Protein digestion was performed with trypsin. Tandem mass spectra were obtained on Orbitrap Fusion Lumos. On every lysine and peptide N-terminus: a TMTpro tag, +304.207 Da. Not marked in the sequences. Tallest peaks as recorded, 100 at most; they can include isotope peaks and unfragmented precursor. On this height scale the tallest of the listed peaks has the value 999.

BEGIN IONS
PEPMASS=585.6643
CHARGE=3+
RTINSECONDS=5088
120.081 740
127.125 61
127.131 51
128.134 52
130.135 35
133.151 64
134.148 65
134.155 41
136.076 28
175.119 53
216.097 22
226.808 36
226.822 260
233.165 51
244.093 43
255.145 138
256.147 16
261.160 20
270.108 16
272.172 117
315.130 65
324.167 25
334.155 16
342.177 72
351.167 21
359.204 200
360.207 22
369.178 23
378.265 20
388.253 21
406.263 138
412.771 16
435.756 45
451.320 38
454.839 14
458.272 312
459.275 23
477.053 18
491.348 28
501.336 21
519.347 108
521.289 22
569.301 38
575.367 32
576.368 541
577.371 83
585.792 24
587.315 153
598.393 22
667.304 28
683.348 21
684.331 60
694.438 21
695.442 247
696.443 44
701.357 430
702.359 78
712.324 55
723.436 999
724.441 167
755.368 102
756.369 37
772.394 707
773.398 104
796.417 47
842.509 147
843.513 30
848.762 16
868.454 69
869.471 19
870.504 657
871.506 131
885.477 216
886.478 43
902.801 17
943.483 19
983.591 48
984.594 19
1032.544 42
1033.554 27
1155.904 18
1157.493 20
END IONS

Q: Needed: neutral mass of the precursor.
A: A neutral mass of 1753.971 Da follows from (m/z − 1.00728) × 3.

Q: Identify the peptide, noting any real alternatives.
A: TIGFFIANEVSPR 0.99

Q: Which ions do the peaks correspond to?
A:
F immonium	120.081
reporter	127.125
reporter	127.131
reporter	128.134
reporter	130.135
reporter	133.151
reporter	134.148
reporter	134.155
y1	175.119
NE-CO internal	216.097
FI-CO internal	233.165
NE internal	244.093
y2-NH3	255.145
y2-NH3 isotope	256.147
FI internal	261.160
y2	272.172
ANE internal	315.130
y3-NH3	342.177
y3	359.204
y3 isotope	360.207
a1	378.265
b1	406.263
y4	458.272
y4 isotope	459.275
a2	491.348
b2-H2O	501.336
b2	519.347
y5-H2O	569.301
b3	576.368
b3 isotope	577.371
y5	587.315
y6-H2O	683.348
y6-NH3	684.331
a4	695.442
a4 isotope	696.443
y6	701.357
y6 isotope	702.359
b4	723.436
b4 isotope	724.441
y7-NH3	755.368
y7-NH3 isotope	756.369
y7	772.394
y7 isotope	773.398
a5	842.509
a5 isotope	843.513
y8-NH3	868.454
b5	870.504
b5 isotope	871.506
y8	885.477
y8 isotope	886.478
b6	983.591
b6 isotope	984.594
y9	1032.544
y9 isotope	1033.554

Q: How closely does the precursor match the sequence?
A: The error is +1.3 ppm relative to the theoretical m/z of 585.6635.